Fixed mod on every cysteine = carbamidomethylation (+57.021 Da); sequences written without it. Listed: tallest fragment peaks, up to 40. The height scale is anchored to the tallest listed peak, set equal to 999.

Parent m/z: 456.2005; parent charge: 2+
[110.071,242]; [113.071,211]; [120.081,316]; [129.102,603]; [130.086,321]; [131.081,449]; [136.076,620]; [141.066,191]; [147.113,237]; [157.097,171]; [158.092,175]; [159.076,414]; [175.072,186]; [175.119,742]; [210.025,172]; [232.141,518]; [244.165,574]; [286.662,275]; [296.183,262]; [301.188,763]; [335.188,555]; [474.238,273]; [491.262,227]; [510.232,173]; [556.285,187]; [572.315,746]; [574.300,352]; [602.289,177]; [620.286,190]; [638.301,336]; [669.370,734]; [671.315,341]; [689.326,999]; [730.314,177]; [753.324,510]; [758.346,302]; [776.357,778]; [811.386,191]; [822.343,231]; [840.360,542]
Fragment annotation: 689.326 -> y6-CH4SO, 776.357 -> y7-CH4SO, 301.188 -> y3, 129.102 -> y1-H2O, 244.165 -> y2, 840.360 -> y7, 753.324 -> y6, 131.081 -> a2, 159.076 -> b2, 574.300 -> y5-CH4SO, 638.301 -> y5, 130.086 -> y1-NH3, 474.238 -> y4-NH3, 147.113 -> y1, 822.343 -> y7-H2O, 491.262 -> y4, 141.066 -> b2-H2O
Peptide: ASDM[+15.9949]W[+3.9949]GPK
Reliability: good, 90%
Calculated monoisotopic mass: 910.3855 Da; Intensity explained: 50%; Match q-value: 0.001; Observed mass: 910.386 Da

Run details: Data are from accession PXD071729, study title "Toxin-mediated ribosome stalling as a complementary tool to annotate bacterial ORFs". Sample origin: Mycobacterium tuberculosis H37Rv. The proteins were cleaved with trypsin. Acquisition instrument: Orbitrap Eclipse.